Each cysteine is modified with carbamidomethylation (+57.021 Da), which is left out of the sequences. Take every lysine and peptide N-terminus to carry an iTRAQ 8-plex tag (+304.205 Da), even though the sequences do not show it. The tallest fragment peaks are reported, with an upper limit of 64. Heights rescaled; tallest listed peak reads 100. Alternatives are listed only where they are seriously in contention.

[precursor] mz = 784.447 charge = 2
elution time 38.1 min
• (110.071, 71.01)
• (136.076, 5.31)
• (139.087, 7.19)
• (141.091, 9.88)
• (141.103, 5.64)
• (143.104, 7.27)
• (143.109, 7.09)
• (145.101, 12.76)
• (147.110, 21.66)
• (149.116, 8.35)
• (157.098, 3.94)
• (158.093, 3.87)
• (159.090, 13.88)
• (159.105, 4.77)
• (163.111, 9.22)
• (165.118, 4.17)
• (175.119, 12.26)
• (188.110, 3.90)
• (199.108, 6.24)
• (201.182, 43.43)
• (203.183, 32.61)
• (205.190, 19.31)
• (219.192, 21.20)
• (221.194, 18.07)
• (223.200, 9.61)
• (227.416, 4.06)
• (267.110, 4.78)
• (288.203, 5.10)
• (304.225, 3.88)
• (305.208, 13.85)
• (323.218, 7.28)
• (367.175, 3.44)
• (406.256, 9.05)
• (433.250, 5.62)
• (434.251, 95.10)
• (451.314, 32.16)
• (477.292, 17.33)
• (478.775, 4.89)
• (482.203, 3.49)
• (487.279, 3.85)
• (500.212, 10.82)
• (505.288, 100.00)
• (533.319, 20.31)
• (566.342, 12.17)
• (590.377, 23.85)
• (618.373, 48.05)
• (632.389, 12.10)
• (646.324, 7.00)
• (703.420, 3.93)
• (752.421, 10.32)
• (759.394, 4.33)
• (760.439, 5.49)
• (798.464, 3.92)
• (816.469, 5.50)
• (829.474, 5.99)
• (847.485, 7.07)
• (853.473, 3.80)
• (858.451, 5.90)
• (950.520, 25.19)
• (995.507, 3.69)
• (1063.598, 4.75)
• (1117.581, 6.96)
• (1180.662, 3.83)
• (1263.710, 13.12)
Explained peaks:
159.090  Imm-W
199.108  internal PT
305.208  intact tag
406.256  a1
434.251  b1
451.314  y1
477.292  a2
487.279  b2-H2O
500.212  internal PTWD
505.288  b2
566.342  y2
590.377  a3
618.373  b3
752.421  y3
798.464  b5-H2O
816.469  b5
853.473  y4
950.520  y5
1063.598  y6
1117.581  b7
Best match: EALPTWDK
Probability: 0.99
Chemical formula: C58[13C]14H114N16[15N]2O20 | Theoretical neutral mass: 1566.8867 Da | Intensity explained: 48% | Neutral mass: 1566.879 Da | Order taken from the database: none

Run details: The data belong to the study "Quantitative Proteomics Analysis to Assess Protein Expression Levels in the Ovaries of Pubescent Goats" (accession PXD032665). Species: Capra hircus. Conditions of this sample: strain: Anhui white goat; material: ovary; itraq mix: prepubertal and pubertal ovaries. The proteins underwent trypsin digestion. Measurements were performed with Q Exactive HF as the instrument.